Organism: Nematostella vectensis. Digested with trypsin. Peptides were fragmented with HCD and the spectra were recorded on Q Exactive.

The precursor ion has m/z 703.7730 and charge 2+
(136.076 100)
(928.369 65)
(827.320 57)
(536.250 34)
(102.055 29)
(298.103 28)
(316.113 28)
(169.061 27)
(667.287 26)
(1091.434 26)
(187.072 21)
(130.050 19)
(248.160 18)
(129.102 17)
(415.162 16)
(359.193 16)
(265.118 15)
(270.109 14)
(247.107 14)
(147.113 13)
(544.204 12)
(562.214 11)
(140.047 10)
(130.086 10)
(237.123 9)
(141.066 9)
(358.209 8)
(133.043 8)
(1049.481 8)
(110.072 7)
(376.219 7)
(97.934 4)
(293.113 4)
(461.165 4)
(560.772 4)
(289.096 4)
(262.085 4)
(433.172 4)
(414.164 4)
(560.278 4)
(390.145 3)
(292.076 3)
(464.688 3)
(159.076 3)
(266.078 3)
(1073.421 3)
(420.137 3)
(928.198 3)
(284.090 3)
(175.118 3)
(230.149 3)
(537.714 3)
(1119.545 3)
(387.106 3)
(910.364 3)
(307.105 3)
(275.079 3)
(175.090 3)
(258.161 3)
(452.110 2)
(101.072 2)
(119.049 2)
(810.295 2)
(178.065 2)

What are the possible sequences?
EGEYTC[+57.0215]MC[+57.0215]QTK
Estimated confidence: 99%

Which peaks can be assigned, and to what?
imm Y = 136.076; y7 = 928.369; y6 = 827.320; y4 = 536.250; a1 = 102.055; b3-H2O = 298.103; b3 = 316.113; b2-H2O = 169.061; y5 = 667.287; y8 = 1091.434; b2 = 187.072; y2 = 248.160; y1-H2O = 129.102; y3-NH3 = 359.193; internal YT = 265.118; internal YT-H2O = 247.107; y1 = 147.113; b5-H2O = 562.214; y1-NH3 = 130.086; internal YT-CO = 237.123; y3-H2O = 358.209; imm C(cam) = 133.043; y3 = 376.219; internal EY = 293.113; b4-H2O = 461.165; internal C[+57.0215]Q = 289.096; internal TC[+57.0215] = 262.085; y6++ = 414.164; internal C[+57.0215]QT = 390.145; internal C[+57.0215]M = 292.076; y7++ = 464.688; a2 = 159.076; y8-H2O = 1073.421; internal MC[+57.0215]Q = 420.137; y2-H2O = 230.149; y7-H2O = 910.364; internal C[+57.0215]MC[+57.0215] = 452.110; imm Q = 101.072; y6-NH3 = 810.295

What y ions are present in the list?
y1, y2, y3, y4, y5, y6, y7 and y8.

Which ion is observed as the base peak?
m/z 136.076 is due to imm Y, that is, the immonium ion of tyrosine.